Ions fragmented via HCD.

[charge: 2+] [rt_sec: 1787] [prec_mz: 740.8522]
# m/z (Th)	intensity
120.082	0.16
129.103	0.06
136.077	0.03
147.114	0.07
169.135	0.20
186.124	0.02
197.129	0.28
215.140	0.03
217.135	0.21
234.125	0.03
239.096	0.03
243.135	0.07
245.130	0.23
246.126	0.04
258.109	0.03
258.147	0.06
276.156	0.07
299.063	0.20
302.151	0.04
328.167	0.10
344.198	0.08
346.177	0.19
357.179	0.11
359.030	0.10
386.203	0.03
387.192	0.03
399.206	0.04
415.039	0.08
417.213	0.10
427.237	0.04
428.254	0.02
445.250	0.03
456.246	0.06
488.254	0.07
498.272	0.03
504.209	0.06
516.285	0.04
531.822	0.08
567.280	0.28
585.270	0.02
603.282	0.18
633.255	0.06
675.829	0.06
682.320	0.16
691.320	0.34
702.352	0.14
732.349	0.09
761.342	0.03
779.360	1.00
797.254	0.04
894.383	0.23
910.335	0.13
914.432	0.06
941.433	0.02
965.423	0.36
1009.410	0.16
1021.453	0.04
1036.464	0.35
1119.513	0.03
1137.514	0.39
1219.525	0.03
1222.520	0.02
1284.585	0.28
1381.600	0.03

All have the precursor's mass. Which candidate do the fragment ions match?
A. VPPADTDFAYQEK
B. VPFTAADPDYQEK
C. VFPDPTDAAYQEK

B, which is VPFTAADPDYQEK. How many b and y ions match? 8 for A, 16 for B and 8 for C.

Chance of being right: 0.99
Fragment ions: 120.082: Imm-F; 129.103: y1-H2O; 136.077: Imm-Y; 147.114: y1; 169.135: a2; 197.129: b2; 217.135: internal PF-CO; 245.130: internal PF; 258.109: internal QE; 258.147: y2-H2O; 276.156: y2; 328.167: internal PFT-H2O; 344.198: b3; 346.177: internal PFT; 386.203: y3-H2O; 387.192: y3-NH3; 417.213: internal PFTA; 427.237: b4-H2O; 445.250: b4; 488.254: internal PFTAA; 498.272: b5-H2O; 504.209: internal PDYQ; 516.285: b5; 567.280: y4; 603.282: internal PFTAAD; 633.255: internal PDYQE; 682.320: y12-H2O^2; 691.320: y12^2; 702.352: b7; 732.349: parent-NH3^2; 761.342: y6-H2O; 779.360: y6; 894.383: y7; 914.432: b9; 965.423: y8; 1036.464: y9; 1119.513: y10-H2O; 1137.514: y10; 1284.585: y11